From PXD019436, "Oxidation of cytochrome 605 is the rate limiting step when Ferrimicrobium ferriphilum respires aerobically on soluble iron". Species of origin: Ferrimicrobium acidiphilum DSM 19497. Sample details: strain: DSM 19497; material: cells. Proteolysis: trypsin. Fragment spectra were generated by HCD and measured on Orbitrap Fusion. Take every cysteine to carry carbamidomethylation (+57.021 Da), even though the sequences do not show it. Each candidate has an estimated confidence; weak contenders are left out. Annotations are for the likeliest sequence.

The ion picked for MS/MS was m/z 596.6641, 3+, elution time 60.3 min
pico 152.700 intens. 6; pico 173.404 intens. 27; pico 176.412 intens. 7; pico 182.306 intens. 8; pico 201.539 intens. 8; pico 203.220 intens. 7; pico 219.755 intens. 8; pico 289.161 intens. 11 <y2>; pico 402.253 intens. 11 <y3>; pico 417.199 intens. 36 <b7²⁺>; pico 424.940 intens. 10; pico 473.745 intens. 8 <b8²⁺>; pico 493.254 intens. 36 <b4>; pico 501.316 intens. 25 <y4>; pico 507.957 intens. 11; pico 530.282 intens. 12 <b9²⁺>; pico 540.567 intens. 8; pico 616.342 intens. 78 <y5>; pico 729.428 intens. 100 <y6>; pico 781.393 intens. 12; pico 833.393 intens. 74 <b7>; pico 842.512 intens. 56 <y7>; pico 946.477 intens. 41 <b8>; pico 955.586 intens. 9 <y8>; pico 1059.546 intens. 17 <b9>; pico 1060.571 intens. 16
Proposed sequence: HQVQPNELLIDVLNR [0.99]
Chemical formula: C78H130N24O24 | Calculated monoisotopic mass: 1786.9690 Da | Mass error: +0.8 ppm | Matched intensity: 80% | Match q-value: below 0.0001 | Protein: Putative formate dehydrogenase (FEAC_13830, A0A0D8FUU6) | Species: Ferrimicrobium acidiphilum | Order taken from the database: H1-Q4, P5-E7, N14-R15